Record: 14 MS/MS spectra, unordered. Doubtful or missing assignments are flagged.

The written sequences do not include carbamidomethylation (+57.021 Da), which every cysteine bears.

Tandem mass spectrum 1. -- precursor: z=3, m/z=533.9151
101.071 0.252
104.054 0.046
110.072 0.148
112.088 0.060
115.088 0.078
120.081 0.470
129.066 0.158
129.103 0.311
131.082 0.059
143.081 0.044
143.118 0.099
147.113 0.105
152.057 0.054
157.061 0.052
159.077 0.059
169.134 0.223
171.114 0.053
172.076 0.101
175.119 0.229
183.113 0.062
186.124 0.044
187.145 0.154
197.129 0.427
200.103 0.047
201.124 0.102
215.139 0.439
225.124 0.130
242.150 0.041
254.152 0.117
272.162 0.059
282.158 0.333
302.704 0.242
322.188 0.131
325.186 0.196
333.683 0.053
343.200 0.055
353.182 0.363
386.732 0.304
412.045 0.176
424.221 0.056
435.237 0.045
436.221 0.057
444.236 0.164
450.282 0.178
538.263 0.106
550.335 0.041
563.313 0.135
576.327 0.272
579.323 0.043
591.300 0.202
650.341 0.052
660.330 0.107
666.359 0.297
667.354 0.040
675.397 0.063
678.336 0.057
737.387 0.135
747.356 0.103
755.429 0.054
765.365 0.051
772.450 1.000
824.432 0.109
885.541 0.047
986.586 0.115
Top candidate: RAFS[Phospho]FSSASEFRK
Confidence: 85%
Other contenders: RAFSFS[Phospho]SASEFRK (prob. 15%)
Localization is not certain.
Annotation (first sequence): 112.09 [immonium R-NH3], 120.08 [immonium F], 129.10 [y1-H2O], 147.11 [y1], 333.68 [y5^2], 444.24 [b4-H3PO4], 450.28 [y3], 579.32 [y4], 591.30 [b5-H3PO4], 666.36 [y5], 678.34 [b6-H3PO4], 737.39 [y6], 765.37 [b7-H3PO4], 824.43 [y7]

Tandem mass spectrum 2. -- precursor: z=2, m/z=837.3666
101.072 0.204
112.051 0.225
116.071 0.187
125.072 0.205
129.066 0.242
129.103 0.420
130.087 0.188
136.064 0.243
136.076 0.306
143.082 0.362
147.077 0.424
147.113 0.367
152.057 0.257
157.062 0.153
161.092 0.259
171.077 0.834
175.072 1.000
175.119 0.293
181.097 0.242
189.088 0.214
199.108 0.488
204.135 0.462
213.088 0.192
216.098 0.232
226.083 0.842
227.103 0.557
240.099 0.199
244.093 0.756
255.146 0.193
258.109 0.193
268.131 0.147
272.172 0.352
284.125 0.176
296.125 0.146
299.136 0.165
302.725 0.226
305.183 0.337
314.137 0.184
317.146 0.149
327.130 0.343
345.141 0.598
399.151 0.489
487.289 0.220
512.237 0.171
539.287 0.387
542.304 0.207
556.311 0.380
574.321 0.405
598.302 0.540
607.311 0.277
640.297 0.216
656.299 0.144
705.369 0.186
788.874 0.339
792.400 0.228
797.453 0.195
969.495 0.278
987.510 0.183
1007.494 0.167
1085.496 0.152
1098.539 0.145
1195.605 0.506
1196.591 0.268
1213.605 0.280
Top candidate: SSSTPEGDLQSS[Phospho]LTGK
Confidence: 85%
Other contenders: SSSTPEGDLQS[Phospho]SLTGK (prob. 10%)
Localization is not certain.
Annotation (first sequence): 101.07 [immonium Q], 129.10 [y1-H2O], 130.09 [y1-NH3], 147.08 [a2], 147.11 [y1], 157.06 [b2-H2O], 175.07 [b2], 204.14 [y2], 244.09 [b3-H2O], 284.13 [int PEG], 305.18 [y3], 345.14 [b4-H2O], 399.15 [int PEGD], 487.29 [y5-H3PO4], 512.24 [int PEGDL], 574.32 [y6-H3PO4], 607.31 [y12-H3PO4^2], 640.30 [int PEGDLQ], 656.30 [y12^2], 987.51 [y10-H3PO4], 1085.50 [y10], 1213.61 [y12-H3PO4]

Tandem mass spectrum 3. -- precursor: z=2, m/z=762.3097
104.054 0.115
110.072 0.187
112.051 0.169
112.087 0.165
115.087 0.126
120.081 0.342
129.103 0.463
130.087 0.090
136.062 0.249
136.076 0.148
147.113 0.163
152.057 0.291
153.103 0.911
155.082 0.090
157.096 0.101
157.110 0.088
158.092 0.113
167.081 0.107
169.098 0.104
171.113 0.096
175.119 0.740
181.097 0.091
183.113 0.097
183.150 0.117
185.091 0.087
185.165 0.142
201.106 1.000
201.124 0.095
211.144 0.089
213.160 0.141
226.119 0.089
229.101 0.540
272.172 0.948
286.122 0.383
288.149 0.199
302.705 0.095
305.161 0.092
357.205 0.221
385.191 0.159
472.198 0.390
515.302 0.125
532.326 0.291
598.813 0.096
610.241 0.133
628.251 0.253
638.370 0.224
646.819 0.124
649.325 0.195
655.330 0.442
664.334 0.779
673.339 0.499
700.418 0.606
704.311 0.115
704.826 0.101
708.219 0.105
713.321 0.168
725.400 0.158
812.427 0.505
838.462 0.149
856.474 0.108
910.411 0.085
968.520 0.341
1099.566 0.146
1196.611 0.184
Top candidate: RMS[Phospho]DSS[Phospho]PAPLFR
Confidence: 75%
Other contenders: RMS[Phospho]DS[Phospho]SPAPLFR (prob. 15%)
Localization is not certain.
Annotation (first sequence): 104.05 [immonium M], 112.09 [immonium R-NH3], 120.08 [immonium F], 157.11 [y1-H2O], 158.09 [y1-NH3], 175.12 [y1], 288.15 [b2], 305.16 [y2-NH3], 472.20 [b4-H3PO4], 515.30 [y4-NH3], 532.33 [y4], 700.42 [y6], 713.32 [p-H3PO4^2], 856.47 [y8-H3PO4]

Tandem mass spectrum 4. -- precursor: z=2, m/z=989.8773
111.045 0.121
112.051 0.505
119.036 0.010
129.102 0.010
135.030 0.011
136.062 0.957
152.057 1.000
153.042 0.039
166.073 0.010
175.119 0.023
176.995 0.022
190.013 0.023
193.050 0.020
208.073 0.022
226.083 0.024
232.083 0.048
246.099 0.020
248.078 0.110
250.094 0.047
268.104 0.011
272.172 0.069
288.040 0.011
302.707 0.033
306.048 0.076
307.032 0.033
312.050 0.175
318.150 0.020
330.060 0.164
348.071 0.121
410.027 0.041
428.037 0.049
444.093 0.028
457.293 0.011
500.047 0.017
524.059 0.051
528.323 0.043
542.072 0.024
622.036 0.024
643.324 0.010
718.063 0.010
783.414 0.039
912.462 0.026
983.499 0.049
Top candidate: AS[Phospho]NDDESVAEAS[Phospho]DAGKPR
Confidence: 75%
Other contenders: ASNDDES[Phospho]VAEAS[Phospho]DAGKPR (prob. 15%)
Localization is not certain.
Annotation (first sequence): 175.12 [y1], 272.17 [y2], 457.29 [y4], 528.32 [y5], 783.41 [y8-H3PO4], 912.46 [y9-H3PO4], 983.50 [y10-H3PO4]

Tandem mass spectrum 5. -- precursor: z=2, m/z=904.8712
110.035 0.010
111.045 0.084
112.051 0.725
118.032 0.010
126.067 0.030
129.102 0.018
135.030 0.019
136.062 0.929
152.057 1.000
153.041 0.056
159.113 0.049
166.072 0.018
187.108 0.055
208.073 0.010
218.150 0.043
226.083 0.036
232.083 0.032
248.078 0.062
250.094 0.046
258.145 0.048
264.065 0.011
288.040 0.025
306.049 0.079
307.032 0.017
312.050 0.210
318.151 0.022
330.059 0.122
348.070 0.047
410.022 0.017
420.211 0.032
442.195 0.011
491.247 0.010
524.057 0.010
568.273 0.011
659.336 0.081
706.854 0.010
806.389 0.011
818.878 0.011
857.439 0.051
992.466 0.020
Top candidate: SVAAS[Phospho]TSST[Phospho]PTPAASDAK
Confidence: 35%
Other contenders: SVAAS[Phospho]TSS[Phospho]TPTPAASDAK (prob. 10%); SVAASTS[Phospho]ST[Phospho]PTPAASDAK (prob. 10%); SVAAST[Phospho]SST[Phospho]PTPAASDAK (prob. 10%)
Localization is not certain.
Annotation (first sequence): 129.10 [y1-H2O], 159.11 [a2], 187.11 [b2], 218.15 [y2], 258.15 [b3], 420.21 [y4], 491.25 [y5], 659.34 [y7], 857.44 [y9]

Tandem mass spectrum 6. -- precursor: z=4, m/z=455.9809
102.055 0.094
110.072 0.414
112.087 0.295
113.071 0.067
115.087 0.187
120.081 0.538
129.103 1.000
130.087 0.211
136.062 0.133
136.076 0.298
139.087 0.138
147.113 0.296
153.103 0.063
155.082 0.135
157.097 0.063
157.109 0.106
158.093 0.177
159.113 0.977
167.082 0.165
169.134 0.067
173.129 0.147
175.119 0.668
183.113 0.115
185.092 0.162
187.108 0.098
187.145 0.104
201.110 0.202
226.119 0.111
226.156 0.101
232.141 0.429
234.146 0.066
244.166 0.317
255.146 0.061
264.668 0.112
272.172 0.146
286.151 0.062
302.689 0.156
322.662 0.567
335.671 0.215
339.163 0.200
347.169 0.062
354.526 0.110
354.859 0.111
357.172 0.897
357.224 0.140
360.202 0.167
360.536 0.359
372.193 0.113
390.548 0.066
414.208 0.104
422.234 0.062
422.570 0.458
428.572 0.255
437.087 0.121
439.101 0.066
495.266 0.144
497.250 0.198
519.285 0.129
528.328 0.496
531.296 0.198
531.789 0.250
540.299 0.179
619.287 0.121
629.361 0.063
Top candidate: REQT[Phospho]PSGAATTIPQKR
Confidence: 70%
Other contenders: REQTPSGAAT[Phospho]TIPQKR (prob. 10%); REQTPS[Phospho]GAATTIPQKR (prob. 5%)
Localization is not certain.
Annotation (first sequence): 102.06 [immonium E], 112.09 [immonium R-NH3], 157.11 [y1-H2O], 158.09 [y1-NH3], 175.12 [y1], 264.67 [y4^2], 286.15 [b2], 414.21 [b3], 497.25 [b4-H3PO4], 528.33 [y4]

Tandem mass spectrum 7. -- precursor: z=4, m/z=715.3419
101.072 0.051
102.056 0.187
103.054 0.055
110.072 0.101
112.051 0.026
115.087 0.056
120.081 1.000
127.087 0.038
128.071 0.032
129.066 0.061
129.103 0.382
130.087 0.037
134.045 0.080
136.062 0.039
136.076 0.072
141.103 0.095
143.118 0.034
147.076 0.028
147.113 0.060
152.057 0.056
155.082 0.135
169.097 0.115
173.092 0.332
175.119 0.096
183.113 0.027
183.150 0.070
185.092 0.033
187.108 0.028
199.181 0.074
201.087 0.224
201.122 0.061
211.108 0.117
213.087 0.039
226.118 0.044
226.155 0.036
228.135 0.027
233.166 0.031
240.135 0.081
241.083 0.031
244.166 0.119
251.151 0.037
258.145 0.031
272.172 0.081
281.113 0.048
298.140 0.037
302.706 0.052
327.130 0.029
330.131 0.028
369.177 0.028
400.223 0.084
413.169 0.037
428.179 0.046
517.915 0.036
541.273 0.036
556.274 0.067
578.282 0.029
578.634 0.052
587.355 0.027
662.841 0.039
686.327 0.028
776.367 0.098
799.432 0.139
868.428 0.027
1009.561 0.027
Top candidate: AEPAEDKETEDSRLPT[Phospho]PIPDNTKPK
Confidence: 50%
Other contenders: AEPAEDKETEDS[Phospho]RLPTPIPDNTKPK (prob. 25%); AEPAEDKET[Phospho]EDSRLPTPIPDNTKPK (prob. 15%)
Localization is not certain.
Annotation (first sequence): 102.06 [immonium E], 129.10 [y1-H2O], 130.09 [y1-NH3], 147.11 [y1], 173.09 [a2], 201.09 [b2], 226.16 [y2-H2O], 244.17 [y2], 298.14 [b3], 327.13 [int PDN], 369.18 [b4], 400.22 [y7^2], 413.17 [int PAED], 428.18 [int PDNT], 556.27 [int PDNTK], 587.36 [y5], 799.43 [y7], 1009.56 [y9]

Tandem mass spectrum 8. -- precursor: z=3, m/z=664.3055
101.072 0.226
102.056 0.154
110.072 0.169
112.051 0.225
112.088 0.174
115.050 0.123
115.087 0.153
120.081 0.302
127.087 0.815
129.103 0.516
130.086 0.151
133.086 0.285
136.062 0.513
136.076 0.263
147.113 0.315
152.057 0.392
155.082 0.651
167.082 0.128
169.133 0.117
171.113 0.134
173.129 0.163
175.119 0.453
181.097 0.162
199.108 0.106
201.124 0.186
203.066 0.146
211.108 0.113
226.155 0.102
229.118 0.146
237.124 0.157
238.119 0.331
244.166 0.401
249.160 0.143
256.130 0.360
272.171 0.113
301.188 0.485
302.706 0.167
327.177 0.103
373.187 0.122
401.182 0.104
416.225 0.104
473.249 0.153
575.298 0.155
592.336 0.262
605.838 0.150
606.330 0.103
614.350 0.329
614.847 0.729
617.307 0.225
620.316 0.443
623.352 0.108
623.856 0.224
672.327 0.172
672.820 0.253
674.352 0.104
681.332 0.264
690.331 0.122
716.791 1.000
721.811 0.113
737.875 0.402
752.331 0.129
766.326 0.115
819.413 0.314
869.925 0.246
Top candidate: GPTYIQS[Phospho]VSRSDFGGPSR
Confidence: 50%
Other contenders: GPTYIQSVSRS[Phospho]DFGGPSR (prob. 30%); GPTYIQSVS[Phospho]RSDFGGPSR (prob. 15%)
Localization is not certain.
Annotation (first sequence): 101.07 [immonium Q], 112.09 [immonium R-NH3], 120.08 [immonium F], 127.09 [a2], 136.08 [immonium Y], 155.08 [b2], 175.12 [y1], 237.12 [y5^2], 238.12 [b3-H2O], 256.13 [b3], 401.18 [b4-H2O], 416.23 [y4], 473.25 [y5], 617.31 [y12-H3PO4^2], 620.32 [y6], 681.33 [y13-H3PO4^2], 721.81 [y13-NH3^2], 737.88 [y14-H3PO4^2], 819.41 [y15-H3PO4^2], 869.93 [y16-H3PO4^2]

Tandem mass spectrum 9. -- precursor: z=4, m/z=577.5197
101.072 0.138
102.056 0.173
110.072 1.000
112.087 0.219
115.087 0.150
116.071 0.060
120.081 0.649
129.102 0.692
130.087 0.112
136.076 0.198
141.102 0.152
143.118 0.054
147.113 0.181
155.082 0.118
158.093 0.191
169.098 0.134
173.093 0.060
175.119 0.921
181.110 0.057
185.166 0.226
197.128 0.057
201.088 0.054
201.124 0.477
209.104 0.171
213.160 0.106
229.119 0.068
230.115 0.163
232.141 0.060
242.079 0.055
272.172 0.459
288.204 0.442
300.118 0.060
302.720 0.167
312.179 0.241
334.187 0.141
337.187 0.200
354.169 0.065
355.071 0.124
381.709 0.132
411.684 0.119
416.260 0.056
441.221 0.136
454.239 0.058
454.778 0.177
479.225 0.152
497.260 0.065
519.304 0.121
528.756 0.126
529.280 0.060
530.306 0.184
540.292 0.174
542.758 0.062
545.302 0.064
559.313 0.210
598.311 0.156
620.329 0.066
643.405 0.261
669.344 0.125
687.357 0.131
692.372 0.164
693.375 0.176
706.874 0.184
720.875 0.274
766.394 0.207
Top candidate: RRLS[Phospho]NDYVPSDSAPATGQHR
Confidence: 80%
Other contenders: RRLSNDY[Phospho]VPSDSAPATGQHR (prob. 10%)
Localization is not certain.
Annotation (first sequence): 101.07 [immonium Q], 110.07 [immonium H], 112.09 [immonium R-NH3], 136.08 [immonium Y], 158.09 [y1-NH3], 175.12 [y1], 230.12 [int ATG], 300.12 [int PSD], 312.18 [y2], 354.17 [b5^2], 411.68 [b6^2], 497.26 [y4], 542.76 [b8^2], 598.31 [y5], 669.34 [y6], 766.39 [y7]

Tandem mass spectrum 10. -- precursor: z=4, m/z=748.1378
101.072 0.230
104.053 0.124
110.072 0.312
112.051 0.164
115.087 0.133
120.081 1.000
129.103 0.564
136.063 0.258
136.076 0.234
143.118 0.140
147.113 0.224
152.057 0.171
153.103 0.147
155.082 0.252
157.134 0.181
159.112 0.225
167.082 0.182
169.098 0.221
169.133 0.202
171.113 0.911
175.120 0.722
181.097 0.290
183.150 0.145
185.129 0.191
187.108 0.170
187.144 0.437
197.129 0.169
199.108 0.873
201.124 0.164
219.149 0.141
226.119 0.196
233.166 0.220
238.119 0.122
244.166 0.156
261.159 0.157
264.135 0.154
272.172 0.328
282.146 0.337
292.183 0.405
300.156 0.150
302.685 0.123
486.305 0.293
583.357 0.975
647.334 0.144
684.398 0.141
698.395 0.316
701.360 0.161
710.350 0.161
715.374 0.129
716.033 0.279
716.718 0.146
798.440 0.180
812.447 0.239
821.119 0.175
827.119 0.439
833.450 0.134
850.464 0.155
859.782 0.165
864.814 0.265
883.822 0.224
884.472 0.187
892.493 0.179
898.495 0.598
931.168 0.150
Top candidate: TPTIS[Phospho]LTRPTETSRPVTATSQTPPLTR
Confidence: 25%
Other contenders: TPTISLTRPT[Phospho]ETSRPVTATSQTPPLTR (prob. 10%); TPTISLTRPTETSRPVTATS[Phospho]QTPPLTR (prob. 10%); TPTISLT[Phospho]RPTETSRPVTATSQTPPLTR (prob. 10%)
Localization is not certain.
Annotation (first sequence): 101.07 [immonium Q], 171.11 [a2], 175.12 [y1], 181.10 [b2-H2O], 199.11 [b2], 282.15 [b3-H2O], 292.18 [y5^2], 300.16 [b3], 486.31 [y4], 583.36 [y5], 684.40 [y6], 859.78 [y23^3]

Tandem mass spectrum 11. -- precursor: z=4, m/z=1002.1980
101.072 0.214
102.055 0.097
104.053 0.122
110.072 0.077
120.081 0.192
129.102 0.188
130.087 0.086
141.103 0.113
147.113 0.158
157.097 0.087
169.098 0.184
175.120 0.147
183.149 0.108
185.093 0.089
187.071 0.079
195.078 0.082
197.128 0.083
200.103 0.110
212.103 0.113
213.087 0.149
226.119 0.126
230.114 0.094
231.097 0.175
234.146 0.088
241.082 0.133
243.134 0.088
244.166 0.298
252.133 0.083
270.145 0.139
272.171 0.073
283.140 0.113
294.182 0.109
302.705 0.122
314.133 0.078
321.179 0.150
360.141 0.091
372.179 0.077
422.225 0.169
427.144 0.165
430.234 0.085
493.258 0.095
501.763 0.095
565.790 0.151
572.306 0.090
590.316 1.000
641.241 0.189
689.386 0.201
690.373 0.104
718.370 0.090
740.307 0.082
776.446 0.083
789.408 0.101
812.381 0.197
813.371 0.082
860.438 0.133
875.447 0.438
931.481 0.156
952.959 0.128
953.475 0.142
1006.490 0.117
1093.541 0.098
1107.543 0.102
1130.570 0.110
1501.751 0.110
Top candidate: AGQNPHLAAAAQLEEPLT[Phospho]EDDMGTQTETMGEVPATSSK
Confidence: 45%
Other contenders: AGQNPHLAAAAQLEEPLTEDDMGTQT[Phospho]ETMGEVPATSSK (prob. 25%); AGQNPHLAAAAQLEEPLTEDDMGT[Phospho]QTETMGEVPATSSK (prob. 20%)
Localization is not certain.
Annotation (first sequence): 101.07 [a2], 102.06 [immonium E], 104.05 [immonium M], 110.07 [immonium H], 129.10 [y1-H2O], 130.09 [y1-NH3], 141.10 [int PA-CO], 147.11 [y1], 169.10 [int PA], 187.07 [int GE], 197.13 [int VP], 200.10 [int AQ], 212.10 [int NP], 213.09 [int TE-H2O], 230.11 [int TQ], 231.10 [int TE], 234.15 [y2], 243.13 [int LE], 252.13 [int PAT-H2O], 270.15 [int PAT], 321.18 [y3], 372.18 [int LEE], 422.23 [y4], 493.26 [y5], 501.76 [b11^2], 565.79 [b12^2], 572.31 [y6-H2O], 590.32 [y6], 689.39 [y7], 690.37 [a7], 718.37 [b7], 789.41 [b8], 812.38 [y16^2], 860.44 [b9], 875.45 [y9], 931.48 [b10], 1006.49 [y10], 1107.54 [y11], 1130.57 [b12], 1501.75 [b15]

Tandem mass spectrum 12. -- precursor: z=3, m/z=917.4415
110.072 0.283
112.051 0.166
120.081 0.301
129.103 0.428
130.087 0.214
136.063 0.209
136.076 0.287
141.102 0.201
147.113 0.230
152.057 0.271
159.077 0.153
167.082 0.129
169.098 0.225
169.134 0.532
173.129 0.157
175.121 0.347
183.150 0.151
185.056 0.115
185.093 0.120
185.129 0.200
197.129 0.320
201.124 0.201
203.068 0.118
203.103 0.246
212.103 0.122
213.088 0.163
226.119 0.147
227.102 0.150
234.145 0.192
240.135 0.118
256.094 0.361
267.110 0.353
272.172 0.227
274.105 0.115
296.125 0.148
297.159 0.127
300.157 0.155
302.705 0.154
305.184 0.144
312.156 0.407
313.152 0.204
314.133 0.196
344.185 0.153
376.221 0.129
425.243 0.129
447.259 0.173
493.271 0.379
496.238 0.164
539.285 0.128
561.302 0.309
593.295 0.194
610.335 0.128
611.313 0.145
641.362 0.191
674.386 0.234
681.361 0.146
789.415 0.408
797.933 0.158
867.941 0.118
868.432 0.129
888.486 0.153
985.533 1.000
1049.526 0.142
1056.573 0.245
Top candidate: TTPDTIS[Phospho]PGTSVLADSAAPVDINAAASK
Confidence: 45%
Other contenders: TTPDTISPGTSVLADS[Phospho]AAPVDINAAASK (prob. 20%); TTPDT[Phospho]ISPGTSVLADSAAPVDINAAASK (prob. 10%); TTPDTISPGTS[Phospho]VLADSAAPVDINAAASK (prob. 5%)
Localization is not certain.
Annotation (first sequence): 129.10 [y1-H2O], 130.09 [y1-NH3], 147.11 [y1], 185.09 [b2-H2O], 203.10 [b2], 234.15 [y2], 240.14 [int AAP], 256.09 [int ADS-H2O], 274.11 [int ADS], 300.16 [b3], 305.18 [y3], 312.16 [int PVD], 376.22 [y4], 425.24 [int PVDI], 447.26 [y5], 493.27 [y10^2], 539.29 [int PVDIN], 561.30 [y6], 611.31 [b6-H2O], 674.39 [y7], 789.42 [y8], 797.93 [y17-H2O^2], 888.49 [y9], 985.53 [y10], 1056.57 [y11]

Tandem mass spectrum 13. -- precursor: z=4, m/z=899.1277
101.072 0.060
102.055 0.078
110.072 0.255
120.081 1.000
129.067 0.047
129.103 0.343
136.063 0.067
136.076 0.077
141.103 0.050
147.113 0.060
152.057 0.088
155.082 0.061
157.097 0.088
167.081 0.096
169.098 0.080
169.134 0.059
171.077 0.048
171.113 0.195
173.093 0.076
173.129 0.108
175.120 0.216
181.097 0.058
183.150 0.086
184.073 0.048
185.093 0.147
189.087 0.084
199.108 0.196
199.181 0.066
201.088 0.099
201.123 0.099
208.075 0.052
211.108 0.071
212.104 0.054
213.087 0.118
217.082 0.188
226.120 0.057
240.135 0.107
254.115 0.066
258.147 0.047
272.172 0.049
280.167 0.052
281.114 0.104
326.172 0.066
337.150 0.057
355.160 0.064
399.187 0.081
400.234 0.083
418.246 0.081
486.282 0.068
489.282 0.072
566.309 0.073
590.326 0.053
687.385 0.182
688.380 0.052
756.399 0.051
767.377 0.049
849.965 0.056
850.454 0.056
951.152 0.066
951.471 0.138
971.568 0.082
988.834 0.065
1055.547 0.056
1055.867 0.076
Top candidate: TPSSPSLNHDFFSDM[Oxidation]STHTNNSSTMS[Phospho]PTAGSVR
Confidence: 35%
Other contenders: TPSS[Phospho]PSLNHDFFSDM[Oxidation]STHTNNSSTMSPTAGSVR (prob. 5%)
Localization is not certain.
Annotation (first sequence): 110.07 [immonium H], 120.08 [immonium F], 171.11 [a2], 175.12 [y1], 181.10 [b2-H2O], 199.11 [b2], 258.15 [a3], 355.16 [b4-H2O], 400.23 [y4-H2O], 418.25 [y4], 489.28 [y5], 590.33 [y6], 687.39 [y7], 756.40 [y8-H3PO4], 767.38 [b8-NH3]

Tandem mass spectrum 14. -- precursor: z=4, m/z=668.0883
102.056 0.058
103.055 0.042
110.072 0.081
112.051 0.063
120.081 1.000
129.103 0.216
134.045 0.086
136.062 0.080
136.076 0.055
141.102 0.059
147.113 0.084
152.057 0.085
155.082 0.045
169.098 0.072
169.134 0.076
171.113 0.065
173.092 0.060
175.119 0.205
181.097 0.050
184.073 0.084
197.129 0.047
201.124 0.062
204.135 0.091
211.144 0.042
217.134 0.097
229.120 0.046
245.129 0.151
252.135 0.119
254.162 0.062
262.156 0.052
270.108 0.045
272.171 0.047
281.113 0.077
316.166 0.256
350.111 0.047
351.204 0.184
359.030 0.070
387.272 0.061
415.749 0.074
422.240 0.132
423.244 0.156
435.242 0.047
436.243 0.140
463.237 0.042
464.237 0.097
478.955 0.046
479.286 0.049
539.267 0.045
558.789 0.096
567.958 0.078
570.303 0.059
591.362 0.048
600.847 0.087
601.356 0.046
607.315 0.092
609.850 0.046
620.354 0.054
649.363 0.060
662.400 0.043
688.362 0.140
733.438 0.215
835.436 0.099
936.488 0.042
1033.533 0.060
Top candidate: ILQHVAAPVATDAPAT[Phospho]PTFGEDLVR
Confidence: 85%
Other contenders: none
Annotation: 102.06 [immonium E], 110.07 [immonium H], 120.08 [immonium F], 175.12 [y1], 350.11 [int PAT[Phospho]], 387.27 [y3], 415.75 [b8^2], 558.79 [y10-H3PO4^2], 591.36 [b5], 662.40 [b6], 688.36 [y6], 733.44 [b7], 835.44 [y7], 936.49 [y8], 1033.53 [y9]

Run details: Sampled organism(s): Neurospora crassa. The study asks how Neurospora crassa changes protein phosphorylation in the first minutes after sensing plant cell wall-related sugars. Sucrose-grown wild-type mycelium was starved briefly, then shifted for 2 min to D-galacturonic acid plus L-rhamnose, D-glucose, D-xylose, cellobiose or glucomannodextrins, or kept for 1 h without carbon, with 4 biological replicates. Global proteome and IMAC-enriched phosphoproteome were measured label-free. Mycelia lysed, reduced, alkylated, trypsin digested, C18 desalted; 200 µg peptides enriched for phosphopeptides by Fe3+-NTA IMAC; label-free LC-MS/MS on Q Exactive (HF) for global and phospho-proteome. Proteins were cut into peptides with trypsin.